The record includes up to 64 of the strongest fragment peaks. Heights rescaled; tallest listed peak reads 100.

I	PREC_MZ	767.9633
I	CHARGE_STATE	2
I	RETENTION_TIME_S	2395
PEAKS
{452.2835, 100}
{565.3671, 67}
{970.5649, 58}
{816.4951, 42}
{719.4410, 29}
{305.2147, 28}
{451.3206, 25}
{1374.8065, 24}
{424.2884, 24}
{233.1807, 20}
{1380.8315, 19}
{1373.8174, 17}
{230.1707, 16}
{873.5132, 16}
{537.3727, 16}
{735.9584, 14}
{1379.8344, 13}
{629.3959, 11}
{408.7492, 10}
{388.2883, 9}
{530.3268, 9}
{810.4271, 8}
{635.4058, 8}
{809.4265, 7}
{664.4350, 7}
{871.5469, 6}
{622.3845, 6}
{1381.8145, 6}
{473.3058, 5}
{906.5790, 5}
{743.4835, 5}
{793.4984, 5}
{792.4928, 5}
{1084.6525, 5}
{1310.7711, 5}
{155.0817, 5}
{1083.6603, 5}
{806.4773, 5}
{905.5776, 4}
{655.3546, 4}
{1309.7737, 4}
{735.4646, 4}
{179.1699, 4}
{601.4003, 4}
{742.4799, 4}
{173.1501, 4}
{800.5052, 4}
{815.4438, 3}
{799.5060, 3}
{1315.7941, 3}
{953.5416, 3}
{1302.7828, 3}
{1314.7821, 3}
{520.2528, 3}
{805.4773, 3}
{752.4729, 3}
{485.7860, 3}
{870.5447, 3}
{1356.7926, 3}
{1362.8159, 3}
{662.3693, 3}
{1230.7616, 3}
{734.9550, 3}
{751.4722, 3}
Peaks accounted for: y1 451.3206, y3 622.3845, y5(2+) 408.7492, y6 873.5132, y7(2+) 485.7860, b1 452.2835, b2 565.3671, b4 719.4410, b5 816.4951, b7 970.5649, y7-NH3 953.5416, a1 424.2884, a2 537.3727, internal PG 155.0817, internal PGPPGN 520.2528, tag ion 305.2147
Candidate: (+304.21)-FIPGPPGNK(+304.21)
How sure: 90%
Other possibilities: none close
PTMs: a TMTpro tag on the N-terminus and a TMTpro tag on K9
Calculated mass: 1533.9164 Da
Precursor mass error: -2.9 ppm
Share of listed intensity explained: 58%
Bond coverage: 8 of 8
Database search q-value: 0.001
Species: Homo sapiens
Order not fixed by the main ion series: none

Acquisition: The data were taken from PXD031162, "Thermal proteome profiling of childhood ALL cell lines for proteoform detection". The sample is from Homo sapiens. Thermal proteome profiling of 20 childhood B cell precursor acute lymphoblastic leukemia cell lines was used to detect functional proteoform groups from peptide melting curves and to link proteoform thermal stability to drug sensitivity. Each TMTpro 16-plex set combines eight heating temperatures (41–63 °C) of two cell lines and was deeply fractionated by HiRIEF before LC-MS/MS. The sample: material: cells; health: childhood B cell precursor acute lymphoblastic leukemia; extract: soluble protein after heat treatment; fraction: 56. Proteins were subjected to digestion with trypsin. Fragmentation was carried out by HCD, with Q Exactive HF as the instrument.